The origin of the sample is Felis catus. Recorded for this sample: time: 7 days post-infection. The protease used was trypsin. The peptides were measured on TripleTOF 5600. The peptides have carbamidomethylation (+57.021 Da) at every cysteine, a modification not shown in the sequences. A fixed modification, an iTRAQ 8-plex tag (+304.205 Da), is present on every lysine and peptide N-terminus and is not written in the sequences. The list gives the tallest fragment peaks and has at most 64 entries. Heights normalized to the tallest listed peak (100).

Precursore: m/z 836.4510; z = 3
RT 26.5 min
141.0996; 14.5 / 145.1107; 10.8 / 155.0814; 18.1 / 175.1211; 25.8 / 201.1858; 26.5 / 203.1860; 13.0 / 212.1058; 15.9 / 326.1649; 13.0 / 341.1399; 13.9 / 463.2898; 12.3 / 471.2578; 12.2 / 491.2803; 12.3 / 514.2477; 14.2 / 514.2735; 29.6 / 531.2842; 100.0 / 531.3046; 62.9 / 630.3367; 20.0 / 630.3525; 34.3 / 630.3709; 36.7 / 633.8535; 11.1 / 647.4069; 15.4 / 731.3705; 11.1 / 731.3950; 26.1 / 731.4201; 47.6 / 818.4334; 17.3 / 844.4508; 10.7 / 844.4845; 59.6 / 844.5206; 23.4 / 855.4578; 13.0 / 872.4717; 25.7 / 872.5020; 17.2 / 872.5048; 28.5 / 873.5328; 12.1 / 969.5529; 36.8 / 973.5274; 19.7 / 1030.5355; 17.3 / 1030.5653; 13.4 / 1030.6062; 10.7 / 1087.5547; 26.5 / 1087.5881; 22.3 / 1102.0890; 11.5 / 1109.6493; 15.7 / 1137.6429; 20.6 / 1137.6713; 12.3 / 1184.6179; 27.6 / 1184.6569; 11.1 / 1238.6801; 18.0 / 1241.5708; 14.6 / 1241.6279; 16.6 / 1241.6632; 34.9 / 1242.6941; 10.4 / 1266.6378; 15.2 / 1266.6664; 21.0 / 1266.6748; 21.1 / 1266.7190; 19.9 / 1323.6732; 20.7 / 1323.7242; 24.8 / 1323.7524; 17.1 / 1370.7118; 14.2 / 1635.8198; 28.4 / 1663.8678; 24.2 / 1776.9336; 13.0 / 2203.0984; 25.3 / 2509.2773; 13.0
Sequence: WRPQPPAEGPGGELTVPGTTR
Confidence in the match: 0.99
Alternatives: none
Mass error: +3.0 ppm
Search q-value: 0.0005
Source protein: Tenascin XB (TNXB, A0ABI7YZP1)
Protein's organism: Felis catus
Neutral mass: 2506.331 Da
Order not fixed by the main ion series: W1-Q4, P6-A7, P17-T20
Identified fragments: 175.1211 is y_1+, 531.2842 is y_5+, 630.3525 is y_6+, 731.3950 is y_7+, 844.4845 is y_8+, 973.5274 is y_9+, 1030.5653 is y_10+, 1087.5881 is y_11+, 1184.6179 is y_12+, 1241.6632 is y_13+, 1370.7118 is y_14+, 1635.8198 is y_17+, 818.4334 is y_17++, 872.5048 is b_4+, 969.5529 is b_5+, 1137.6429 is b_7+, 1266.6748 is b_8+, 633.8535 is b_8++, 1323.7242 is b_9+, 1663.8678 is b_13+, 1776.9336 is b_14+, 630.3709 is b_2-NH3+, 463.2898 is a_1+, 1109.6493 is a_7+, 155.0814 is internal GP